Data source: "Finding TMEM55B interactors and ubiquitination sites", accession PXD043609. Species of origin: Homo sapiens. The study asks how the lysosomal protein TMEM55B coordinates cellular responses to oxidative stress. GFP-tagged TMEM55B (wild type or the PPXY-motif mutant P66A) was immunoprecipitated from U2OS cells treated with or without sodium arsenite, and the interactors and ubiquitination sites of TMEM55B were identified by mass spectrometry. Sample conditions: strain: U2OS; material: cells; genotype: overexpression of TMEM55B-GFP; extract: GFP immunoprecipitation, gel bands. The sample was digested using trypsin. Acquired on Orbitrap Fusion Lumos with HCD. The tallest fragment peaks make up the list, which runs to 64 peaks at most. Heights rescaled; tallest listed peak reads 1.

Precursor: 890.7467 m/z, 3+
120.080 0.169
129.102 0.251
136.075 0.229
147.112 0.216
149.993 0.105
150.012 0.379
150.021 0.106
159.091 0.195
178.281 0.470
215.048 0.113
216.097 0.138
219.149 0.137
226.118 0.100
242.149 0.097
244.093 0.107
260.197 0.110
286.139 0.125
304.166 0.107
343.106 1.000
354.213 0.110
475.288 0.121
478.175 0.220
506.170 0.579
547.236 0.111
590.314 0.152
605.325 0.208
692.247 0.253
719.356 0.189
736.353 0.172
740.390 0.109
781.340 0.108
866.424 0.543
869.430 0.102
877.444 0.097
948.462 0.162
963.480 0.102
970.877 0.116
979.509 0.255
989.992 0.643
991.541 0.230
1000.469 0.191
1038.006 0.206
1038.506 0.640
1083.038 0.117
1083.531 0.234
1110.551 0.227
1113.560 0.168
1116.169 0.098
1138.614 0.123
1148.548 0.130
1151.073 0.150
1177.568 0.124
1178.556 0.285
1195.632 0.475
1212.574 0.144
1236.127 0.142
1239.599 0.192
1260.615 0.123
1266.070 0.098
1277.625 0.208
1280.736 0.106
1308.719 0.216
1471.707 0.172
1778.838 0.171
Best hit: C[Pyro-carbamidomethyl]AQYWPQKEEKEMIFEDTNLK [more likely than not, 75%]
Peak labels: imm F (120.080) | y1-H2O (129.102) | imm Y (136.075) | y1 (147.112) | imm W (159.091) | b2 (215.048) | internal TN (216.097) | internal PQ (226.118) | y2 (260.197) | b3 (343.106) | internal PQK (354.213) | y4 (475.288) | a4 (478.175) | b4 (506.170) | y5 (590.314) | b5 (692.247) | y6 (719.356) | internal PQKEEK (740.390) | y7 (866.424) | y14 2+ (877.444) | y8 (979.509) | y16 2+ (989.992) | y17 2+ (1083.038) | y17 2+ iso1 (1083.531) | y9 (1110.551) | y10 (1239.599)